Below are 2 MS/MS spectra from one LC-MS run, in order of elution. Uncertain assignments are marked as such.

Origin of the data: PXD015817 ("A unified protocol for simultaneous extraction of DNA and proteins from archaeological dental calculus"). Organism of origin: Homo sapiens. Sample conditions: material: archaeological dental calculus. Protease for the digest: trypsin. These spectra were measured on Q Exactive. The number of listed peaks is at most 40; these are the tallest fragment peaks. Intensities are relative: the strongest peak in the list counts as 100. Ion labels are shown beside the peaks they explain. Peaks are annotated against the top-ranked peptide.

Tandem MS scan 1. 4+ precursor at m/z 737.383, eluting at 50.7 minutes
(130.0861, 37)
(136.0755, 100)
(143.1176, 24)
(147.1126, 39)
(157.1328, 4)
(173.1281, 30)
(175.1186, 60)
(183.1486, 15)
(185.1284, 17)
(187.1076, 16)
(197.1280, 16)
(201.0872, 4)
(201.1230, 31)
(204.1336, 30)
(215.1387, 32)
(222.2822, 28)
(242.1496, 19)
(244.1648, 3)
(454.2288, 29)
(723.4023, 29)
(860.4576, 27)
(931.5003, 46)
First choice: unassigned

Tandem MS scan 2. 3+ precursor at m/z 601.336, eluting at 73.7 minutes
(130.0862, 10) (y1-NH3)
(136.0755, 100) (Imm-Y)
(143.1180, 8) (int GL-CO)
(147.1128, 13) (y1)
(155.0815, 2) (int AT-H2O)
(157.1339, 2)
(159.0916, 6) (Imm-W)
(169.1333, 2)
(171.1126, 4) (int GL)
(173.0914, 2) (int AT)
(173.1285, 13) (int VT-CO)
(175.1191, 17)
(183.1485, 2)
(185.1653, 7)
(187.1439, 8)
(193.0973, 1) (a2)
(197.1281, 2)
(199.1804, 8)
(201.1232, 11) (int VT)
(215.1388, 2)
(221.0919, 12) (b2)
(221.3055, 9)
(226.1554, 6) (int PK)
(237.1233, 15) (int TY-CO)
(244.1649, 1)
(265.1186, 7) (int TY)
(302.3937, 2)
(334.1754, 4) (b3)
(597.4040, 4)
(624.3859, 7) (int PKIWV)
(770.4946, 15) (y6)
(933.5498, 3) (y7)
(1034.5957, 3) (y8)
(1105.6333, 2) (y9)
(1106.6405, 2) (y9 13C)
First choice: YGLVTYATYPKIWVK - 0.99
Explained intensity: 79%; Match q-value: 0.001; Species: Homo sapiens; Order taken from the database: Y1-G2, V4-Y6, P10-V14